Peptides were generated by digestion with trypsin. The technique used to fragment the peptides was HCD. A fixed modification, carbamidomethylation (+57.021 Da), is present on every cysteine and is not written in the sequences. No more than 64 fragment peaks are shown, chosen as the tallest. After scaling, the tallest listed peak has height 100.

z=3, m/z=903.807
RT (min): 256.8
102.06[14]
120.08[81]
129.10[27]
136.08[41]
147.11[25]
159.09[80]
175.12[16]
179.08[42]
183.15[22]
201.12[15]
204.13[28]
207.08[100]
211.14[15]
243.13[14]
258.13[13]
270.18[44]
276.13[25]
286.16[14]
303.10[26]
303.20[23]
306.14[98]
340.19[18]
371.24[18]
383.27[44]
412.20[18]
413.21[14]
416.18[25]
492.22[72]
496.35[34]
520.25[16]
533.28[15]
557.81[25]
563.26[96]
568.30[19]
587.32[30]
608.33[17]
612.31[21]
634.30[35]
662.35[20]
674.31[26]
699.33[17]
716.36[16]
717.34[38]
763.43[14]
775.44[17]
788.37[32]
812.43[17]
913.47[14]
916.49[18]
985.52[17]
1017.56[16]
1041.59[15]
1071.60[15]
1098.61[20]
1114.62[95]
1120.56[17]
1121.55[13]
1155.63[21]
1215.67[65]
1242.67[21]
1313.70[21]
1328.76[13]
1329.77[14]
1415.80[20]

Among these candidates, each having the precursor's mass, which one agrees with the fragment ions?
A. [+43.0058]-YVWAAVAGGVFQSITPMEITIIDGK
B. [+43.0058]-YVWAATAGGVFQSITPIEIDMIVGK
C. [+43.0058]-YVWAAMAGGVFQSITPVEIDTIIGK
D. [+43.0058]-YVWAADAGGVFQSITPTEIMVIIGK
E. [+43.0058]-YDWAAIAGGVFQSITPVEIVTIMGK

Answer: B
Match counts for b and y ions: 7 for A, 17 for B, 7 for C, 7 for D and 3 for E.

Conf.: near certain
Identified fragments: b1 207.08, b2 306.14, b4 563.26, y10 1114.62, immonium F 120.08, immonium W 159.09, b3 492.22, y11 1215.67, int IVG 270.18, a1 179.08, immonium Y 136.08, b6-H2O 717.34, b5 634.30, b7-H2O 788.37, y2 204.13, y1-H2O 129.10, y10 2+ 557.81, int FQ 276.13, y1 147.11, y3 303.20, int PI-CO 183.15, y6 662.35, y13 1415.80, int PIEID 568.30, int PIE 340.19, y7 775.44, y11 2+ 608.33, y9 1017.56, int PI 211.14, int SI 201.12, immonium E 102.06, int IE 243.13, int VW 286.16, y12 13C 1329.77, int WA 258.13, y12 1328.76